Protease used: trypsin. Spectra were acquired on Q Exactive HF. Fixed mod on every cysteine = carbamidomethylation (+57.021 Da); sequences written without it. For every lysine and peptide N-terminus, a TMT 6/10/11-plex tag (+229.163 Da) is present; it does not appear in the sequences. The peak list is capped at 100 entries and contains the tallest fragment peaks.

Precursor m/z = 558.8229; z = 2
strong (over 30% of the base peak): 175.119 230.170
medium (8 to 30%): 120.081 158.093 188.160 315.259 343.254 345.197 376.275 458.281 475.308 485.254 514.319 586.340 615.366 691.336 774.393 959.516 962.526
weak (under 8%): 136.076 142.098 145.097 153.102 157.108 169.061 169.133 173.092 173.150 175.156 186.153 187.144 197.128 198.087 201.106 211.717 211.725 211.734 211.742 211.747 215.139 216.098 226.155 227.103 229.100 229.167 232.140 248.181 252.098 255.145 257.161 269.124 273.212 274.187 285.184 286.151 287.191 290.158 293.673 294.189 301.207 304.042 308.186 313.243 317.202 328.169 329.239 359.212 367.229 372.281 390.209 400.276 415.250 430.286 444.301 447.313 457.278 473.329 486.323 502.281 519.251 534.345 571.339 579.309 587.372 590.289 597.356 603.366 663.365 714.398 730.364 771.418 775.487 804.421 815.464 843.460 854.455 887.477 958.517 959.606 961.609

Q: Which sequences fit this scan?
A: IGNTPMVR, confident

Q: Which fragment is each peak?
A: 230.170: cleaved tag, 175.119: y1, 615.366: b4, 514.319: b3, 343.254: b1, 315.259: a1, 158.093: y1-NH3, 485.254: y4-NH3, 774.393: y7, 400.276: b2, 587.372: a4, 502.281: y4, 257.161: y2-NH3, 843.460: b6, 815.464: a6, 597.356: b4-H2O, 486.323: a3, 328.169: internal-PMV, 372.281: a2, 274.187: y2, 157.108: y1-H2O

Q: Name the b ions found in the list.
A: b1, b2, b3, b4 and b6.

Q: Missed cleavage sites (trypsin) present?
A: Count: 0.

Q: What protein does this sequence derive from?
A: Cystathionine beta-synthase (Cbs, Q91WT9), residues 81 to 88.